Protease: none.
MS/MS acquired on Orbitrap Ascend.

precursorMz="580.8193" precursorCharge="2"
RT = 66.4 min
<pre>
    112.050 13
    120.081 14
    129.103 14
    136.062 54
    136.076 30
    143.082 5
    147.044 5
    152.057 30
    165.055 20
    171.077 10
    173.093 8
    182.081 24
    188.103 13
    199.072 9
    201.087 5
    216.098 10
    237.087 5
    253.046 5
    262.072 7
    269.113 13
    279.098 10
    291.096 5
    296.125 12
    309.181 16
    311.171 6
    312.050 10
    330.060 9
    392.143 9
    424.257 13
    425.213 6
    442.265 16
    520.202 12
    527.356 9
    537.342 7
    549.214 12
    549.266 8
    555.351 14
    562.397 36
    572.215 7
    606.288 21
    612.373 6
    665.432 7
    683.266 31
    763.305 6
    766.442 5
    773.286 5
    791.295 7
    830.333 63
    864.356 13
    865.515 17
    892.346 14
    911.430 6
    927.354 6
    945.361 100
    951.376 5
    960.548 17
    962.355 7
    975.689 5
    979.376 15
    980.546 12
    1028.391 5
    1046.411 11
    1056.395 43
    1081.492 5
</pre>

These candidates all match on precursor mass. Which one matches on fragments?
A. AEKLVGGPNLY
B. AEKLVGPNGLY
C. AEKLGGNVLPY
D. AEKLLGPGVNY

Final answer: D, AEKLLGPGVNY. Matched b and y ion counts: 4 for A, 4 for B, 4 for C and 11 for D.

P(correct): 99%
Matched peaks:
| m/z | ion |
|---|---|
| 136.076 | Y immonium |
| 182.081 | y1 |
| 606.288 | y6 |
| 865.515 | b9 |
| 960.548 | y9 |
| 442.265 | b4 |
| 555.351 | b5 |
| 424.257 | b4-H2O |
| 296.125 | y2 |
| 279.098 | y2-NH3 |
| 527.356 | a5 |
| 173.093 | a2 |
| 549.266 | y5 |
| 537.342 | b5-H2O |
| 311.171 | b3-H2O |
| 612.373 | b6 |
| 201.087 | b2 |
| 766.442 | b8 |